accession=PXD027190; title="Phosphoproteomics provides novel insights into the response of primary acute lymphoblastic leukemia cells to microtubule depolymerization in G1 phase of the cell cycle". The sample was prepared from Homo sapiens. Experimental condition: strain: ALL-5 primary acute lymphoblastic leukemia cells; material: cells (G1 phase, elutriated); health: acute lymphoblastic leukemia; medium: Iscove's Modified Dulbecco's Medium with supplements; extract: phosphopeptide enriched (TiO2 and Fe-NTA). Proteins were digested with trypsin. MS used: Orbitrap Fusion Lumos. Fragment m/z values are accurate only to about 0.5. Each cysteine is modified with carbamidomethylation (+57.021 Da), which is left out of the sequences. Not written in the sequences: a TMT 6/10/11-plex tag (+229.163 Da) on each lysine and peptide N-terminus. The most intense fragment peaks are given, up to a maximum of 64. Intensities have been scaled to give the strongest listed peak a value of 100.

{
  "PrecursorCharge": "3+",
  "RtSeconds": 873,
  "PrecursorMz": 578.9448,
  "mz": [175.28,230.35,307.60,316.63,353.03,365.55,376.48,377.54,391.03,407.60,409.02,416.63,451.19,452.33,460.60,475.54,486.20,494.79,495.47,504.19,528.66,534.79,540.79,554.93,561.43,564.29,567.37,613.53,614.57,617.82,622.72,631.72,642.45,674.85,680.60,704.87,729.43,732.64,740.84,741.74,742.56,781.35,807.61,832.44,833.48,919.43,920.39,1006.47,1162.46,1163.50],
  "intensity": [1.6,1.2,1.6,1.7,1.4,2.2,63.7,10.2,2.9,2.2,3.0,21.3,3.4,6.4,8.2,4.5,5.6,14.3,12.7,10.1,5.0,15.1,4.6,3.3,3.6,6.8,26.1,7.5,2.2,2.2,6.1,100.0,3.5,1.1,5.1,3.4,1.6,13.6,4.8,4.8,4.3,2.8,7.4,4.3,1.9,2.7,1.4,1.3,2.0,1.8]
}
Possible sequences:
1) SEEEQSSSS(+79.97)VK [fair]
2) SEEEQSSS(+79.97)SVK [speculative]
Protein's organism: Homo sapiens
Measured neutral mass: 1733.813 Da
Fragment assignments for the first candidate:
631.72 b10-H3PO4(2+) or y4-H3PO4
376.48 y1
416.63 b5(2+)
494.79 b7-H2O(2+)
377.54 y1 iso1
504.19 b7(2+)
460.60 b6(2+)
452.33 y6(2+)
680.60 b10(2+)
475.54 y2
832.44 b5
642.45 y3
409.02 y5(2+)
919.43 b6
365.55 y4(2+)
833.48 b5 iso1
920.39 b6 iso1